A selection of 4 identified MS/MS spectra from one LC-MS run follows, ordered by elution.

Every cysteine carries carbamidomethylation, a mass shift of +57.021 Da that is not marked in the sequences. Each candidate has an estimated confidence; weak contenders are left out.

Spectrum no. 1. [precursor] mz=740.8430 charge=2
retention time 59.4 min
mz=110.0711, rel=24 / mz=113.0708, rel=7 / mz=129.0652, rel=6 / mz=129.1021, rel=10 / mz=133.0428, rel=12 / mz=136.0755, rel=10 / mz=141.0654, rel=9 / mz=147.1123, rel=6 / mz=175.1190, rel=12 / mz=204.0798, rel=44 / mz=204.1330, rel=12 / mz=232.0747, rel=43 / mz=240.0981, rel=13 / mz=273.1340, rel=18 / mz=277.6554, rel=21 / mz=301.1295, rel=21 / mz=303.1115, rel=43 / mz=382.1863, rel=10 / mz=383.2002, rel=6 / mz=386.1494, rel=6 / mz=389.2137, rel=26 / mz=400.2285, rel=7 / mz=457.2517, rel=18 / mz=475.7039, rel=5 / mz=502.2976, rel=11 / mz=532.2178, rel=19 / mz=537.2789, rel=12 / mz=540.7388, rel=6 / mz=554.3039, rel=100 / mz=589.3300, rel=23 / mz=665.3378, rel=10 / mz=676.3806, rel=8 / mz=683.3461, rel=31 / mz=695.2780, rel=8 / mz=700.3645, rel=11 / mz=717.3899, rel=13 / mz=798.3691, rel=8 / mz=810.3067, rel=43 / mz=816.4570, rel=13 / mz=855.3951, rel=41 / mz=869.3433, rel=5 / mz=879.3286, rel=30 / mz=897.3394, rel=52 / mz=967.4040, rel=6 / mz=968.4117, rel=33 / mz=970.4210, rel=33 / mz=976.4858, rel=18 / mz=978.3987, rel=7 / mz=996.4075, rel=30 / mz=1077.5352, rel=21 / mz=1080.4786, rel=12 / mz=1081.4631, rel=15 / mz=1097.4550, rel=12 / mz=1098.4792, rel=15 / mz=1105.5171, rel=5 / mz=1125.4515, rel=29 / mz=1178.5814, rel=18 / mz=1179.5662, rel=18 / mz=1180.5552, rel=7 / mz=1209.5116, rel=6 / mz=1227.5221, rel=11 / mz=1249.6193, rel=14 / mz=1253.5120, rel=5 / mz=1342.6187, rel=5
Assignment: CAATTCVQSLGQGK
ID confidence: high, 90%
Lower-ranked matches: -
Modifications: only the fixed ones | Chemical formula: C58H101N19O22S2 | Cleavages seen: 11 of 13 | From protein: NGFI-A-binding protein 1 (Nab1, Q61122) | Residues: 130-143 | Residues whose order the peaks leave open: C1-A2, G11-Q12
Labelled peaks:
mz=110.0711, rel=24, id=? / mz=113.0708, rel=7, id=? / mz=129.0652, rel=6, id=? / mz=129.1021, rel=10, id=y1-H2O / mz=133.0428, rel=12, id=a1 / mz=136.0755, rel=10, id=? / mz=141.0654, rel=9, id=? / mz=147.1123, rel=6, id=y1 / mz=175.1190, rel=12, id=? / mz=204.0798, rel=44, id=a2 / mz=204.1330, rel=12, id=y2 / mz=232.0747, rel=43, id=b2 / mz=240.0981, rel=13, id=? / mz=273.1340, rel=18, id=? / mz=277.6554, rel=21, id=? / mz=301.1295, rel=21, id=? / mz=303.1115, rel=43, id=b3 / mz=382.1863, rel=10, id=? / mz=383.2002, rel=6, id=? / mz=386.1494, rel=6, id=b4-H2O / mz=389.2137, rel=26, id=y4 / mz=400.2285, rel=7, id=? / mz=457.2517, rel=18, id=? / mz=475.7039, rel=5, id=? / mz=502.2976, rel=11, id=y5 / mz=532.2178, rel=19, id=? / mz=537.2789, rel=12, id=? / mz=540.7388, rel=6, id=? / mz=554.3039, rel=100, id=? / mz=589.3300, rel=23, id=y6 / mz=665.3378, rel=10, id=? / mz=676.3806, rel=8, id=? / mz=683.3461, rel=31, id=? / mz=695.2780, rel=8, id=? / mz=700.3645, rel=11, id=y7-NH3 / mz=717.3899, rel=13, id=y7 / mz=798.3691, rel=8, id=? / mz=810.3067, rel=43, id=? / mz=816.4570, rel=13, id=y8 / mz=855.3951, rel=41, id=? / mz=869.3433, rel=5, id=? / mz=879.3286, rel=30, id=? / mz=897.3394, rel=52, id=? / mz=967.4040, rel=6, id=? / mz=968.4117, rel=33, id=? / mz=970.4210, rel=33, id=? / mz=976.4858, rel=18, id=y9 / mz=978.3987, rel=7, id=? / mz=996.4075, rel=30, id=? / mz=1077.5352, rel=21, id=y10 / mz=1080.4786, rel=12, id=? / mz=1081.4631, rel=15, id=? / mz=1097.4550, rel=12, id=? / mz=1098.4792, rel=15, id=? / mz=1105.5171, rel=5, id=? / mz=1125.4515, rel=29, id=? / mz=1178.5814, rel=18, id=y11 / mz=1179.5662, rel=18, id=? / mz=1180.5552, rel=7, id=? / mz=1209.5116, rel=6, id=? / mz=1227.5221, rel=11, id=? / mz=1249.6193, rel=14, id=y12 / mz=1253.5120, rel=5, id=? / mz=1342.6187, rel=5, id=?
Another precursor seems to contribute: MREDYDSVEQDGDEPGPQR/3 at m/z 741.64, with 175.1190 y1 | 400.2285 y3 | 457.2517 y4 | 532.2178 b4 | 554.3039 y5 | 683.3461 y6 | 695.2780 b5 | 798.3691 y7 | 810.3067 b6 | 855.3951 y8 | 897.3394 b7 | 970.4210 y9 | 996.4075 b8 | 1098.4792 y10 | 1125.4515 b9 | 1227.5221 y11 | 1253.5120 b10

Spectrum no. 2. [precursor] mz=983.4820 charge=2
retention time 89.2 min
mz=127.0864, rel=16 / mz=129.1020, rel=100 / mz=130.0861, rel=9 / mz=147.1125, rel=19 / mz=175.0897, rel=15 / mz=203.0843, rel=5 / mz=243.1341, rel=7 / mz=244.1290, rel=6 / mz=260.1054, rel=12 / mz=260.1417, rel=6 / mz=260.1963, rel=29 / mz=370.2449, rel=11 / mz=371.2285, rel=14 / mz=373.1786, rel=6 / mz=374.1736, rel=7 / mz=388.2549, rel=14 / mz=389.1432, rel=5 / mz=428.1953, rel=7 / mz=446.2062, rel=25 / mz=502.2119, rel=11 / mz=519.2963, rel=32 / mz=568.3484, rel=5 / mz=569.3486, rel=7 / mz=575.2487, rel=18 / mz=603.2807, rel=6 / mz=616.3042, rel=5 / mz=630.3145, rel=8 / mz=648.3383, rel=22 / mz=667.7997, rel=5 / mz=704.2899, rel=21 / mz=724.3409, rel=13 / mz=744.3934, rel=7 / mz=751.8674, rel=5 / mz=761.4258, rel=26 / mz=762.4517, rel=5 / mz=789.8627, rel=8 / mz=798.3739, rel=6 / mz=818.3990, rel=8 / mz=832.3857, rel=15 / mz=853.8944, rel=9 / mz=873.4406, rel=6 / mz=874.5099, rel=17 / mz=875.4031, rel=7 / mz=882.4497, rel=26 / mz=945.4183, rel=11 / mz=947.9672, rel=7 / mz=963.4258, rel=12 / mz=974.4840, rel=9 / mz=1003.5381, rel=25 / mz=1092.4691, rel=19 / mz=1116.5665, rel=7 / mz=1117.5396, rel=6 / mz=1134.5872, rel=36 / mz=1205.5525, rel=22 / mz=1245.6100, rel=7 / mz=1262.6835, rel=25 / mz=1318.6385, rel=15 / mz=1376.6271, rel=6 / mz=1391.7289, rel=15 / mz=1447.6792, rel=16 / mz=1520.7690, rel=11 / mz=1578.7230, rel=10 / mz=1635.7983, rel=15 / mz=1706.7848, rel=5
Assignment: AMKDEEKMEILEMQLK
ID confidence: high, 90%
Lower-ranked matches: -
Modifications: none | Chemical formula: C83H144N20O28S3 | Cleavages seen: 15 of 15 | From protein: Tropomyosin alpha-4 chain (Tpm4, Q6IRU2) | Residues: 98-113 | Residues whose order the peaks leave open: none
Labelled peaks:
mz=127.0864, rel=16, id=? / mz=129.1020, rel=100, id=y1-H2O / mz=130.0861, rel=9, id=y1-NH3 / mz=147.1125, rel=19, id=y1 / mz=175.0897, rel=15, id=a2 / mz=203.0843, rel=5, id=b2 / mz=243.1341, rel=7, id=int(EI) / mz=244.1290, rel=6, id=int(KD) / mz=260.1054, rel=12, id=int(MQ) / mz=260.1417, rel=6, id=int(MK) / mz=260.1963, rel=29, id=y2 / mz=370.2449, rel=11, id=y3-H2O / mz=371.2285, rel=14, id=y3-NH3 / mz=373.1786, rel=6, id=? / mz=374.1736, rel=7, id=int(MEI) / mz=388.2549, rel=14, id=y3 / mz=389.1432, rel=5, id=? / mz=428.1953, rel=7, id=b4-H2O / mz=446.2062, rel=25, id=b4 / mz=502.2119, rel=11, id=int(KDEE) / mz=519.2963, rel=32, id=y4 / mz=568.3484, rel=5, id=? / mz=569.3486, rel=7, id=? / mz=575.2487, rel=18, id=b5 / mz=603.2807, rel=6, id=b10²⁺ / mz=616.3042, rel=5, id=? / mz=630.3145, rel=8, id=? / mz=648.3383, rel=22, id=y5 / mz=667.7997, rel=5, id=? / mz=704.2899, rel=21, id=b6 / mz=724.3409, rel=13, id=b12²⁺ / mz=744.3934, rel=7, id=y6-NH3 / mz=751.8674, rel=5, id=? / mz=761.4258, rel=26, id=y6 / mz=762.4517, rel=5, id=? / mz=789.8627, rel=8, id=b13²⁺ / mz=798.3739, rel=6, id=? / mz=818.3990, rel=8, id=y13²⁺ / mz=832.3857, rel=15, id=b7 / mz=853.8944, rel=9, id=b14²⁺ / mz=873.4406, rel=6, id=y14-H2O²⁺ / mz=874.5099, rel=17, id=y7 / mz=875.4031, rel=7, id=? / mz=882.4497, rel=26, id=y14²⁺ / mz=945.4183, rel=11, id=b8-H2O / mz=947.9672, rel=7, id=y15²⁺ / mz=963.4258, rel=12, id=b8 / mz=974.4840, rel=9, id=prec-H2O²⁺ / mz=1003.5381, rel=25, id=? / mz=1092.4691, rel=19, id=b9 / mz=1116.5665, rel=7, id=? / mz=1117.5396, rel=6, id=? / mz=1134.5872, rel=36, id=y9 / mz=1205.5525, rel=22, id=b10 / mz=1245.6100, rel=7, id=? / mz=1262.6835, rel=25, id=y10 / mz=1318.6385, rel=15, id=b11 / mz=1376.6271, rel=6, id=? / mz=1391.7289, rel=15, id=y11 / mz=1447.6792, rel=16, id=b12 / mz=1520.7690, rel=11, id=y12 / mz=1578.7230, rel=10, id=b13 / mz=1635.7983, rel=15, id=y13 / mz=1706.7848, rel=5, id=b14

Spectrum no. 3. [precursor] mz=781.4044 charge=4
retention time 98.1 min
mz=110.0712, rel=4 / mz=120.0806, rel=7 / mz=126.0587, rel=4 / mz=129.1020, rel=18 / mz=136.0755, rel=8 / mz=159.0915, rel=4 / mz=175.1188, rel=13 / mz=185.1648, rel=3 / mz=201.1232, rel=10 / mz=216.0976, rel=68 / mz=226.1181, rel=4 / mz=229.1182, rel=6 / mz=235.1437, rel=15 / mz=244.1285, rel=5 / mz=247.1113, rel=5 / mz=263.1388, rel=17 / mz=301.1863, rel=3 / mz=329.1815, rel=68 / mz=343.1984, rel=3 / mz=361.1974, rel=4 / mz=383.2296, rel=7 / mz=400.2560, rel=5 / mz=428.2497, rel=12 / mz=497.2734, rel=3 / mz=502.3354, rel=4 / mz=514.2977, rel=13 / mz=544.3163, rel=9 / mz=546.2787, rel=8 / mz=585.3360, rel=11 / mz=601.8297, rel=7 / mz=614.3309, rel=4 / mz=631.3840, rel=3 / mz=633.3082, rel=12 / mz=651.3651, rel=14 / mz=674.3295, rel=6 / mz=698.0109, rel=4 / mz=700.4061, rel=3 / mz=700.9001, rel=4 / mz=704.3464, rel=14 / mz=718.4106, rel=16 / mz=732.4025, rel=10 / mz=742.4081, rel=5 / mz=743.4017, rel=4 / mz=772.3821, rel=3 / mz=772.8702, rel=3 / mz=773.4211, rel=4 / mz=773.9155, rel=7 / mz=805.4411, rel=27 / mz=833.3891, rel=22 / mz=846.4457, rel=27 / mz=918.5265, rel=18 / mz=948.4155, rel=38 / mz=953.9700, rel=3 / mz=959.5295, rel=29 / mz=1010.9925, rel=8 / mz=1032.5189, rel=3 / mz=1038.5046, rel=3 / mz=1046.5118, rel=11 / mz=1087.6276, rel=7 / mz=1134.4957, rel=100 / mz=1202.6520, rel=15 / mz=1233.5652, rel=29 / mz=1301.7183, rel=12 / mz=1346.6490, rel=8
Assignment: DLLSNKAPEKPMHDVSSGNALLSSETILR
ID confidence: high, 90%
Lower-ranked matches: -
Modifications: none | Chemical formula: C133H224N38O46S | Cleavages seen: 11 of 28 | From protein: SH3 domain-containing kinase-binding protein 1 (Sh3kbp1, Q8R550) | Residues: 63-91 | Residues whose order the peaks leave open: D1-L2, L3-A7, P8-G18, T26-L28
Labelled peaks:
mz=110.0712, rel=4, id=imm(H) / mz=120.0806, rel=7, id=? / mz=126.0587, rel=4, id=? / mz=129.1020, rel=18, id=? / mz=136.0755, rel=8, id=? / mz=159.0915, rel=4, id=? / mz=175.1188, rel=13, id=y1 / mz=185.1648, rel=3, id=? / mz=201.1232, rel=10, id=a2 / mz=216.0976, rel=68, id=? / mz=226.1181, rel=4, id=? / mz=229.1182, rel=6, id=b2 / mz=235.1437, rel=15, id=? / mz=244.1285, rel=5, id=? / mz=247.1113, rel=5, id=? / mz=263.1388, rel=17, id=? / mz=301.1863, rel=3, id=? / mz=329.1815, rel=68, id=? / mz=343.1984, rel=3, id=? / mz=361.1974, rel=4, id=? / mz=383.2296, rel=7, id=? / mz=400.2560, rel=5, id=? / mz=428.2497, rel=12, id=? / mz=497.2734, rel=3, id=? / mz=502.3354, rel=4, id=y4 / mz=514.2977, rel=13, id=? / mz=544.3163, rel=9, id=? / mz=546.2787, rel=8, id=? / mz=585.3360, rel=11, id=? / mz=601.8297, rel=7, id=? / mz=614.3309, rel=4, id=? / mz=631.3840, rel=3, id=y5 / mz=633.3082, rel=12, id=? / mz=651.3651, rel=14, id=? / mz=674.3295, rel=6, id=b19³⁺ / mz=698.0109, rel=4, id=b20³⁺ / mz=700.4061, rel=3, id=y6-H2O / mz=700.9001, rel=4, id=? / mz=704.3464, rel=14, id=? / mz=718.4106, rel=16, id=y6 / mz=732.4025, rel=10, id=? / mz=742.4081, rel=5, id=b7 / mz=743.4017, rel=4, id=? / mz=772.3821, rel=3, id=? / mz=772.8702, rel=3, id=? / mz=773.4211, rel=4, id=? / mz=773.9155, rel=7, id=? / mz=805.4411, rel=27, id=y7 / mz=833.3891, rel=22, id=? / mz=846.4457, rel=27, id=? / mz=918.5265, rel=18, id=y8 / mz=948.4155, rel=38, id=? / mz=953.9700, rel=3, id=b18²⁺ / mz=959.5295, rel=29, id=? / mz=1010.9925, rel=8, id=b19²⁺ / mz=1032.5189, rel=3, id=? / mz=1038.5046, rel=3, id=? / mz=1046.5118, rel=11, id=b20²⁺ / mz=1087.6276, rel=7, id=? / mz=1134.4957, rel=100, id=? / mz=1202.6520, rel=15, id=? / mz=1233.5652, rel=29, id=? / mz=1301.7183, rel=12, id=? / mz=1346.6490, rel=8, id=?
Another precursor seems to contribute: TNLVWDEASGQWR/2 at m/z 781.37, with 216.0976 b2 | 329.1815 b3 | 361.1974 y2 | 428.2497 b4 | 546.2787 y4 | 614.3309 b5 | 633.3082 y5 | 704.3464 y6 | 833.3891 y7 | 948.4155 y8 | 1134.4957 y9 | 1233.5652 y10 | 1346.6490 y11

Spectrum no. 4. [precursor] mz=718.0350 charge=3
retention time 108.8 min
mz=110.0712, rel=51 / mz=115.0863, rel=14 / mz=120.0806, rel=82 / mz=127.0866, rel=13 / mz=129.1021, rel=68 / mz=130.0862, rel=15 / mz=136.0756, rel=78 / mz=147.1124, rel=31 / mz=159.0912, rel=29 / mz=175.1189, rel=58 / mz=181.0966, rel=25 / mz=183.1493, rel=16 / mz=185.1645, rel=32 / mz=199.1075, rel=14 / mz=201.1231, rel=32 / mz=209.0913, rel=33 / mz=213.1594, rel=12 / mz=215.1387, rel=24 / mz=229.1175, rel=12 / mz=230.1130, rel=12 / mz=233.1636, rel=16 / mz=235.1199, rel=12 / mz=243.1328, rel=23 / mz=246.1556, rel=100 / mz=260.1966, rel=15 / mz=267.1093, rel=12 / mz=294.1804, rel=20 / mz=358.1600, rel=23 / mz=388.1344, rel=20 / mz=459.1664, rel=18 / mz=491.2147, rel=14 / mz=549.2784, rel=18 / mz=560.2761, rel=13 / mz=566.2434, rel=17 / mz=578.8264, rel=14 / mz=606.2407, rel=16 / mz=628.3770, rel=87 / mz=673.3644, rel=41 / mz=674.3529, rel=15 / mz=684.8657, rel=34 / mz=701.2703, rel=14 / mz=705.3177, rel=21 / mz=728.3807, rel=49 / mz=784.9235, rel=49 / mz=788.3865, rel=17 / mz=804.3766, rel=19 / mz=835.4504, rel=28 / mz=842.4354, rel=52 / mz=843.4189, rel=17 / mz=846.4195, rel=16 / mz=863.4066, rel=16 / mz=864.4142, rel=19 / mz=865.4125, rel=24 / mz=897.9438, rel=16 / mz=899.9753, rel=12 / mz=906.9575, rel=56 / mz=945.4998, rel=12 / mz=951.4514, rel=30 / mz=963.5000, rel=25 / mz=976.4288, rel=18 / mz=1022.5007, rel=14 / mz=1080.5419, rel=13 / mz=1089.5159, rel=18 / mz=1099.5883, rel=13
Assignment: EPIEDLSPDRVLDLQADAR
ID confidence: very high, 99%
Lower-ranked matches: -
Modifications: none | Chemical formula: C91H150N26O34 | Cleavages seen: 13 of 18 | From protein: Endoplasmic reticulum transmembrane helix translocase (Atp13a1, Q9EPE9) | Residues: 359-377 | Residues whose order the peaks leave open: E1-P2, P8-D9, R10-L12, Q15-A16
Labelled peaks:
mz=110.0712, rel=51, id=? / mz=115.0863, rel=14, id=? / mz=120.0806, rel=82, id=? / mz=127.0866, rel=13, id=? / mz=129.1021, rel=68, id=? / mz=130.0862, rel=15, id=? / mz=136.0756, rel=78, id=? / mz=147.1124, rel=31, id=? / mz=159.0912, rel=29, id=? / mz=175.1189, rel=58, id=y1 / mz=181.0966, rel=25, id=y3²⁺ / mz=183.1493, rel=16, id=? / mz=185.1645, rel=32, id=? / mz=199.1075, rel=14, id=a2 / mz=201.1231, rel=32, id=? / mz=209.0913, rel=33, id=b2-H2O / mz=213.1594, rel=12, id=? / mz=215.1387, rel=24, id=? / mz=229.1175, rel=12, id=? / mz=230.1130, rel=12, id=? / mz=233.1636, rel=16, id=? / mz=235.1199, rel=12, id=? / mz=243.1328, rel=23, id=? / mz=246.1556, rel=100, id=y2 / mz=260.1966, rel=15, id=? / mz=267.1093, rel=12, id=? / mz=294.1804, rel=20, id=? / mz=358.1600, rel=23, id=int(IED) / mz=388.1344, rel=20, id=? / mz=459.1664, rel=18, id=? / mz=491.2147, rel=14, id=? / mz=549.2784, rel=18, id=? / mz=560.2761, rel=13, id=y5 / mz=566.2434, rel=17, id=b5-H2O / mz=578.8264, rel=14, id=y10²⁺ / mz=606.2407, rel=16, id=? / mz=628.3770, rel=87, id=? / mz=673.3644, rel=41, id=y6 / mz=674.3529, rel=15, id=? / mz=684.8657, rel=34, id=y12²⁺ / mz=701.2703, rel=14, id=? / mz=705.3177, rel=21, id=? / mz=728.3807, rel=49, id=y13²⁺ / mz=784.9235, rel=49, id=y14²⁺ / mz=788.3865, rel=17, id=y7 / mz=804.3766, rel=19, id=? / mz=835.4504, rel=28, id=? / mz=842.4354, rel=52, id=y15²⁺ / mz=843.4189, rel=17, id=? / mz=846.4195, rel=16, id=? / mz=863.4066, rel=16, id=b8-H2O / mz=864.4142, rel=19, id=? / mz=865.4125, rel=24, id=? / mz=897.9438, rel=16, id=? / mz=899.9753, rel=12, id=? / mz=906.9575, rel=56, id=y16²⁺ / mz=945.4998, rel=12, id=? / mz=951.4514, rel=30, id=? / mz=963.5000, rel=25, id=y17²⁺ / mz=976.4288, rel=18, id=? / mz=1022.5007, rel=14, id=? / mz=1080.5419, rel=13, id=? / mz=1089.5159, rel=18, id=? / mz=1099.5883, rel=13, id=?

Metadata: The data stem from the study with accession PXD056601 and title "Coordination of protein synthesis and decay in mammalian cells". Taxonomy: Mus musculus. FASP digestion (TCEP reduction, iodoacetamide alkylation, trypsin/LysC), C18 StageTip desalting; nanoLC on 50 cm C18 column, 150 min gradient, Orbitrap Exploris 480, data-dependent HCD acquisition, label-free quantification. Proteolytic enzyme: trypsin. Measured on Orbitrap Exploris 480 (HCD).